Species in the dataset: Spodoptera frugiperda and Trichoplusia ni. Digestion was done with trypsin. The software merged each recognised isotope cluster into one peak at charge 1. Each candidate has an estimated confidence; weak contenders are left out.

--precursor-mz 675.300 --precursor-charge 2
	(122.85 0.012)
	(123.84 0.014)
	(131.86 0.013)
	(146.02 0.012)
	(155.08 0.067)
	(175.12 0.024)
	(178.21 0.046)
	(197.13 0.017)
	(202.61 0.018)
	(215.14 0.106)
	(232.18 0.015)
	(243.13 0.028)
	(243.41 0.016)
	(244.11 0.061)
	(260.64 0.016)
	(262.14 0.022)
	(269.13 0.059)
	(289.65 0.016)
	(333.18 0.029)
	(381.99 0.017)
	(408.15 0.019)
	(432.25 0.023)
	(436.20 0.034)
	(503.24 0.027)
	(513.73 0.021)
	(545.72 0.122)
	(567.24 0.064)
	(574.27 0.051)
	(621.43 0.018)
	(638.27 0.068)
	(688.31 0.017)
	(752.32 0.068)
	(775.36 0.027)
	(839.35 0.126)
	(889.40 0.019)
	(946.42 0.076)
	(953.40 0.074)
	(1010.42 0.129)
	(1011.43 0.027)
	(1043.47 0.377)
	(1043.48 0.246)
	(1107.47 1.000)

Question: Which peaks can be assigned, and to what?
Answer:
175.12: y1
436.20: y3
567.24: y4
638.27: y5
752.32: y6
839.35: y7
953.40: y8
1010.42: y9
1107.47: y10
243.13: b2
503.24: y4-CH4SO
574.27: y5-CH4SO
775.36: y7-CH4SO
889.40: y8-CH4SO
946.42: y9-CH4SO
1043.47: y10-CH4SO
545.72: y10-NH3++
1011.43: b10-NH3
215.14: a2
155.08: int(PG)
269.13: int(PGN)

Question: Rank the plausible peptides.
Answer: LEPGNSNAMNM[+15.9949]R - highly likely

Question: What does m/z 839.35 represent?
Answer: The peak at m/z 839.35 is the ion y7, which here means the last 7 residues (SNAMNMR), charge 1+.